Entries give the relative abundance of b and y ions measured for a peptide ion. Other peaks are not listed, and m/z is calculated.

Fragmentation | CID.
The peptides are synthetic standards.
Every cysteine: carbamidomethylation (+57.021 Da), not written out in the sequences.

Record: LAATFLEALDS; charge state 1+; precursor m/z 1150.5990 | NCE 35
- (504.282, 30) [b5]
- (617.366, 50) [b6]
- (647.325, 40) [y6]
- (746.408, 160) [b7]
- (794.393, 20) [y7]
- (817.445, 470) [b8]
- (895.441, 30) [y8]
- (930.529, 600) [b9]
- (1045.556, 1000) [b10]

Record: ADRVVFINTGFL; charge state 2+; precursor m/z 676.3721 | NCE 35
- (279.170, 50) [y2]
- (336.192, 30) [y3]
- (343.172, 30) [b3]
- (437.239, 80) [y4]
- (442.241, 50) [b4]
- (508.780, 30) [b9^2]
- (537.291, 70) [b10^2]
- (541.309, 1000) [b5]
- (551.282, 360) [y5]
- (583.340, 40) [y10^2]
- (610.825, 620) [b11^2]
- (640.854, 20) [y11^2]
- (664.366, 90) [y6]
- (688.378, 190) [b6]
- (801.462, 620) [b7]
- (811.435, 270) [y7]
- (910.503, 40) [y8]
- (915.505, 170) [b8]
- (1009.572, 40) [y9]
- (1016.552, 100) [b9]
- (1073.574, 190) [b10]
- (1220.642, 30) [b11]

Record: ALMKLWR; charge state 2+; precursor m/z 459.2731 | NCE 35
- (175.119, 80) [y1]
- (185.128, 220) [b2]
- (301.692, 80) [y4^2]
- (316.169, 50) [b3]
- (361.198, 360) [y2]
- (367.213, 1000) [y5^2]
- (423.755, 330) [y6^2]
- (444.264, 60) [b4]
- (474.282, 810) [y3]
- (557.348, 120) [b5]
- (602.377, 760) [y4]
- (733.418, 840) [y5]
- (743.427, 70) [b6]

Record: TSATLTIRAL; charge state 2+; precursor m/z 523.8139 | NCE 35
- (189.087, 75) [b2]
- (203.139, 150) [y2]
- (260.124, 50) [b3]
- (359.240, 325) [y3]
- (361.172, 175) [b4]
- (422.748, 150) [b8^2]
- (429.774, 150) [y8^2]
- (458.267, 375) [b9^2]
- (472.324, 375) [y4]
- (473.290, 100) [y9^2]
- (474.256, 350) [b5]
- (573.372, 1000) [y5]
- (575.304, 100) [b6]
- (686.456, 300) [y6]
- (688.388, 50) [b7]
- (787.504, 250) [y7]
- (844.489, 300) [b8]
- (858.541, 225) [y8]
- (915.526, 100) [b9]